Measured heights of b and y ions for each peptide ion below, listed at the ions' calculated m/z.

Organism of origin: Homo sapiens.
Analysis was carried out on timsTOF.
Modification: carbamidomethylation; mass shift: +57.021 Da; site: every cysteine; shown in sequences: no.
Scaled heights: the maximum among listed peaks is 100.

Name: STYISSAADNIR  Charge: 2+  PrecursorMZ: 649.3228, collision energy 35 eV
(288.203 45) = y2 | (352.150 56) = b3 | (402.246 43) = y3 | (465.234 22) = b4 | (517.273 31) = y4 | (588.310 30) = y5 | (659.347 33) = y6 | (746.379 22) = y7
(833.411 100) = y8 | (946.495 39) = y9 | (1109.559 54) = y10

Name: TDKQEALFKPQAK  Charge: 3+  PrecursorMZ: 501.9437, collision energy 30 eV
(218.150 29) = y2 | (337.161 39) = b6++ | (345.177 12) = b3 | (346.208 18) = y3 | (359.716 21) = y6++ | (416.258 30) = y7++ | (443.261 100) = y4 | (451.777 37) = y8++
(473.235 21) = b4 | (516.298 30) = y9++ | (531.285 10) = b9++ | (571.356 28) = y5 | (580.327 16) = y10++ | (602.278 25) = b5 | (644.375 32) = y11++ | (673.315 38) = b6
(679.359 48) = b12++ | (701.888 26) = y12++ | (718.425 67) = y6 | (786.399 11) = b7 | (831.509 27) = y7 | (902.546 12) = y8 | (933.468 7) = b8 | (1031.588 11) = y9
(1061.563 7) = b9 | (1159.647 6) = y10

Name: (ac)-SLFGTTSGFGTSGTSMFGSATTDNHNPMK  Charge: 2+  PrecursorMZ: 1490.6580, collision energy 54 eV
(375.206 72) = y3 | (740.351 44) = y6 | (855.378 39) = y7 | (940.441 100) = b9 | (956.425 44) = y8 | (1098.510 30) = b11 | (1550.673 49) = y14

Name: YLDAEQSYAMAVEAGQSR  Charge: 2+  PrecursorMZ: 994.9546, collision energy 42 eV
(390.210 42) = y3 | (447.231 43) = y4 | (463.219 100) = b4 | (592.261 47) = b5 | (647.311 38) = y6 | (720.320 29) = b6 | (746.379 51) = y7 | (807.352 37) = b7
(817.416 41) = y8 | (970.415 38) = b8 | (1019.494 39) = y10 | (1182.557 20) = y11 | (1243.530 41) = b11 | (1269.589 29) = y12 | (1397.648 50) = y13

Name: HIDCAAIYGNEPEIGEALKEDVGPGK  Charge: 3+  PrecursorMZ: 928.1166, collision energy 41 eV
(251.150 27) = b2 | (366.177 34) = b3 | (391.187 63) = b7++ | (457.277 51) = y5 | (526.208 51) = b4 | (558.251 100) = b10++ | (597.245 42) = b5 | (668.282 51) = b6
(769.907 88) = y15++ | (781.366 38) = b7 | (829.441 38) = y8 | (834.428 33) = y16++ | (919.960 72) = y18++ | (920.912 89) = b17++ | (942.525 48) = y9 | (944.429 46) = b8
(1001.451 44) = b9 | (1013.563 82) = y10 | (1093.552 32) = y21++ | (1106.023 49) = b20++ | (1115.494 38) = b10 | (1199.627 21) = y12 | (1209.086 32) = y23++ | (1213.071 75) = b22++
(1244.536 36) = b11 | (1266.600 51) = y24++

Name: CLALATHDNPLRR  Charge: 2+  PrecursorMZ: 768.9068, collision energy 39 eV
(274.122 100) = b2 | (345.159 69) = b3 | (541.357 77) = y4 | (655.400 51) = y5 | (770.427 90) = y6 | (882.414 73) = b8 | (996.457 83) = b9

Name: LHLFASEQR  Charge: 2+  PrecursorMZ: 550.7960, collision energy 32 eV
(251.150 45) = b2 | (303.178 13) = y2 | (364.234 29) = b3 | (511.303 24) = b4 | (519.252 15) = y4 | (582.340 12) = b5 | (590.289 56) = y5 | (669.372 5) = b6
(737.358 60) = y6 | (798.414 22) = b7 | (850.442 100) = y7 | (987.501 6) = y8

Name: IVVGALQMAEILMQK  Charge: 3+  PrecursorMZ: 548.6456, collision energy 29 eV
(275.171 37) = y2 | (406.212 79) = y3 | (440.287 46) = b5 | (519.296 100) = y4 | (546.283 74) = y9++ | (632.380 35) = y5 | (681.429 69) = b7 | (761.423 64) = y6
(832.460 72) = y7 | (883.507 61) = b9 | (963.500 34) = y8 | (1012.550 27) = b10 | (1332.701 28) = y12

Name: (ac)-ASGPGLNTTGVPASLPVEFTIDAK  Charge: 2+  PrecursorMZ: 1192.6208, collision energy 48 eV
(333.177 73) = y3 | (446.261 59) = y4 | (525.267 64) = b6 | (639.310 80) = b7 | (694.377 54) = y6 | (740.357 50) = b8 | (823.420 76) = y7 | (841.405 95) = b9
(898.427 43) = b10 | (997.495 100) = b11 | (1019.541 85) = y9 | (1132.625 83) = y10 | (1219.657 36) = y11 | (1290.694 83) = y12 | (1387.747 52) = y13

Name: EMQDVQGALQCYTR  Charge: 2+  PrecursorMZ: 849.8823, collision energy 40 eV
(276.167 40) = y2 | (389.149 30) = b3 | (439.230 40) = y3 | (504.176 40) = b4 | (599.261 56) = y4 | (603.244 59) = b5 | (727.319 79) = y5 | (731.303 29) = b6
(788.324 27) = b7 | (840.403 62) = y6 | (859.361 18) = b8 | (911.440 44) = y7 | (968.462 100) = y8 | (972.445 39) = b9 | (1096.520 50) = y9 | (1195.589 19) = y10
(1310.616 56) = y11 | (1438.674 22) = y12

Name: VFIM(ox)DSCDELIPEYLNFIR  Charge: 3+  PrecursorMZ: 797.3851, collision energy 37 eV
(247.144 12) = b2 | (288.203 22) = y2 | (360.228 12) = b3 | (435.271 20) = y3 | (507.264 15) = b4 | (526.282 49) = y8++ | (549.314 24) = y4 | (582.824 8) = y9++
(622.291 17) = b5 | (662.398 28) = y5 | (709.323 24) = b6 | (825.462 25) = y6 | (869.353 16) = b7 | (954.504 20) = y7 | (984.380 13) = b8 | (1051.557 100) = y8
(1113.423 35) = b9 | (1164.641 15) = y9 | (1226.507 50) = b10 | (1277.725 9) = y10 | (1339.591 17) = b11

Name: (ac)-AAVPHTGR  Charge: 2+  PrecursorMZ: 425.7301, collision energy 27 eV
(232.140 6) = y2 | (381.213 10) = b4 | (470.247 100) = y4 | (567.300 10) = y5 | (619.320 17) = b6 | (676.341 6) = b7

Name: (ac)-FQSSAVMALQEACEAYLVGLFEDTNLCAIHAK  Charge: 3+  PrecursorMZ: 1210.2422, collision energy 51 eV
(318.145 86) = b2 | (563.246 44) = b5 | (662.314 65) = b6 | (766.382 100) = y13++ | (794.893 97) = y14++ | (864.392 56) = b8 | (1198.075 50) = y21++ | (1262.596 82) = y22++
(1271.605 36) = y11 | (1326.625 72) = y23++ | (1383.167 89) = y24++ | (1418.673 88) = y12 | (1484.206 57) = y26++ | (1533.740 25) = y27++ | (1612.775 59) = y29++ | (1656.291 23) = y30++

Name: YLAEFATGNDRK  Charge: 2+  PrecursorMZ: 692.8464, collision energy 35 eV
(277.155 50) = b2 | (303.214 36) = y2 | (348.192 21) = b3 | (418.241 61) = y3 | (477.234 58) = b4 | (589.305 55) = y5 | (624.303 23) = b5 | (690.353 100) = y6
(695.340 23) = b6 | (761.390 54) = y7 | (796.388 39) = b7 | (853.409 13) = b8 | (908.458 59) = y8 | (1037.501 32) = y9 | (1108.538 11) = y10 | (1221.622 17) = y11
(1238.580 40) = b11